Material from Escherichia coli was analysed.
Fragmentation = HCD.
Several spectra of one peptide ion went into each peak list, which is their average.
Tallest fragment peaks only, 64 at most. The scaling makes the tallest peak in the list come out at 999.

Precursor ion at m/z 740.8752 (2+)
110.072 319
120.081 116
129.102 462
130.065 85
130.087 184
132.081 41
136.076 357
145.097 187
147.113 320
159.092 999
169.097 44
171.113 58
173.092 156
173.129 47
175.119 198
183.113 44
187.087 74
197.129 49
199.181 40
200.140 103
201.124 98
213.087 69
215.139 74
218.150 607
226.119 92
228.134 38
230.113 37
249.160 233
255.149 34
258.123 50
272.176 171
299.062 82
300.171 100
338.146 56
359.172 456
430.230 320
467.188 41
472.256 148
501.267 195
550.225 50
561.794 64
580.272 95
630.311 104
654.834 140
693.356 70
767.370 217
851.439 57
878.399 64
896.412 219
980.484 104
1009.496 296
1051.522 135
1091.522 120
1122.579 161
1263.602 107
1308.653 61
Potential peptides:
  TAWLLEHEAPDAK (firm)
PTMs: none; Molecular formula: C67H101N17O21; Theoretical neutral mass: 1479.7358 Da; Matched intensity: 77%; Source protein: Glutamate racemase (murI, P22634); Order not shown by the fragments: T1-A2, P10-D11
Assignments:
110.072 319 H immonium
120.081 116 ?
129.102 462 y1-H2O
130.065 85 ?
130.087 184 y1-NH3
132.081 41 ?
136.076 357 ?
145.097 187 a2
147.113 320 y1
159.092 999 W immonium
169.097 44 internal AP
171.113 58 ?
173.092 156 b2
173.129 47 ?
175.119 198 ?
183.113 44 ?
187.087 74 ?
197.129 49 ?
199.181 40 ?
200.140 103 y2-H2O
201.124 98 y2-NH3
213.087 69 internal PD
215.139 74 ?
218.150 607 y2
226.119 92 ?
228.134 38 ?
230.113 37 ?
249.160 233 ?
255.149 34 ?
258.123 50 internal AW
272.176 171 internal WL-CO
299.062 82 ?
300.171 100 internal WL
338.146 56 internal HEA
359.172 456 b3
430.230 320 y4
467.188 41 internal EHEA
472.256 148 b4
501.267 195 y5
550.225 50 ?
561.794 64 y10^2+
580.272 95 ?
630.311 104 y6
654.834 140 y11^2+
693.356 70 ?
767.370 217 y7
851.439 57 b7
878.399 64 y8-H2O
896.412 219 y8
980.484 104 b8
1009.496 296 y9
1051.522 135 b9
1091.522 120 ?
1122.579 161 y10
1263.602 107 b11
1308.653 61 y11